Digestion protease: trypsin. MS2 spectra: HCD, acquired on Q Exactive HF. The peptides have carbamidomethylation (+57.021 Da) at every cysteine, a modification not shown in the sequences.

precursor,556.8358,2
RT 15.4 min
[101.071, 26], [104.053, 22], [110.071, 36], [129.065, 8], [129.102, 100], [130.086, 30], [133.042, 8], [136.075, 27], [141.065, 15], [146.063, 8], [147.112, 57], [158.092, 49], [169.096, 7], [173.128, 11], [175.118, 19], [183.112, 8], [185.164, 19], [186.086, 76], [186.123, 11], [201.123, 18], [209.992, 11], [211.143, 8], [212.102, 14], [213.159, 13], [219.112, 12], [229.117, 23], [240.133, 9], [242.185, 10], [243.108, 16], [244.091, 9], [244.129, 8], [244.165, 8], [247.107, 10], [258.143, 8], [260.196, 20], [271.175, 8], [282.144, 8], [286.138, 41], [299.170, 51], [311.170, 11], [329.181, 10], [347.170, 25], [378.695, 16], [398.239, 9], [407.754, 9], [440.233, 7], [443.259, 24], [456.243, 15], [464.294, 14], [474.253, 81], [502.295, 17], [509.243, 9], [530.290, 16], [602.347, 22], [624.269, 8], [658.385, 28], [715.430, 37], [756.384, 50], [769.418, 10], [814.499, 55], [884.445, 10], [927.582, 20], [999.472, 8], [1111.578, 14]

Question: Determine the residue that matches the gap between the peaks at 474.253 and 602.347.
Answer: gap=128.094; residue=lysine (K); residue mass=128.095

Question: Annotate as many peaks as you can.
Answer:
* 147.11 = y1
* 474.25 = y4
* 602.35 = y5
* 715.43 = y6
* 814.50 = y7
* 407.75 = y7²⁺
* 927.58 = y8
* 464.29 = y8²⁺
* 186.09 = b2
* 299.17 = b3
* 398.24 = b4
* 129.10 = y1-H2O
* 130.09 = y1-NH3
* 258.14 = y2-H2O
* 456.24 = y4-H2O
* 282.14 = b3-NH3
* 158.09 = a2
* 271.18 = a3
* 185.16 = internal IV-CO
* 213.16 = internal IV
* 242.19 = internal IK

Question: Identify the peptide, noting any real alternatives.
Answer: NAIVIKPTEK, 0.99